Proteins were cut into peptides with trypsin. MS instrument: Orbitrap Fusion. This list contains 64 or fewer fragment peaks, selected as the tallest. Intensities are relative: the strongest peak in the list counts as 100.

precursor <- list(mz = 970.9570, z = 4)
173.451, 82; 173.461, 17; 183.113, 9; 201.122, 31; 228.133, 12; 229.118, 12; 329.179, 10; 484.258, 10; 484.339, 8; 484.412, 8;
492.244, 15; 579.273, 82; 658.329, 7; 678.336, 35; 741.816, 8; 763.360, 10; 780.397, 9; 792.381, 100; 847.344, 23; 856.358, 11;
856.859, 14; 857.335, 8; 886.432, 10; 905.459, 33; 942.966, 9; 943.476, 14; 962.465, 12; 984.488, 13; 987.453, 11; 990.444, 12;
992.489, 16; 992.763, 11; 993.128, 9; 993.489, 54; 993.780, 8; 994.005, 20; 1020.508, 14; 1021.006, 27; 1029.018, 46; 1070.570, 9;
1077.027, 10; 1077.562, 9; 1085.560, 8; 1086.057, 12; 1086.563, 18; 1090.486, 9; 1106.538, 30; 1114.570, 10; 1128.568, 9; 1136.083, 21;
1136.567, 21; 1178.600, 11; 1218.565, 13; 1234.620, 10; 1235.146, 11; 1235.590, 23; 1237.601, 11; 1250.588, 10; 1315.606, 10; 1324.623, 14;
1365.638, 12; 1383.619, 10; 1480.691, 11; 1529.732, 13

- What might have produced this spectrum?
  EVFDGKSPDDFDEETLATINKFFENSLNVSETSR
Match probability: 99%
Other contenders: n/a

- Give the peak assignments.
  792.381 is y7, 579.273 is y5, 993.489 is y17^2, 1029.018 is y18^2, 678.336 is y6, 905.459 is y8, 201.122 is a2, 1106.538 is y10, 1021.006 is y18-17^2 M+1, 1235.590 is y11, 847.344 is b15-18^2, 1136.083 is y20^2, 1086.563 is y19^2 M+2, 992.489 is y9, 492.244 is y4, 1020.508 is y18-17^2, 943.476 is y16^2 M+1, 856.859 is b15^2 M+1, 984.488 is y17-18^2, 1529.732 is y13, 1218.565 is y11-17, 1086.057 is y19^2 M+1, 228.133 is internal-IN, 229.118 is b2, 1365.638 is y12-17, 856.358 is b15^2, 329.179 is internal-TIN, 886.432 is y15^2, 763.360 is b7, 1077.027 is y19-17^2, 942.966 is y16^2, 1090.486 is b10, 1085.560 is y19^2, 658.329 is b6-18

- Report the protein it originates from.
  Carbohydrate diacid regulator (ABID13_000391, A0A3E2V2S2, Enterocloster citroniae), residues 278 to 311 (other genes whose proteins hold it: 1).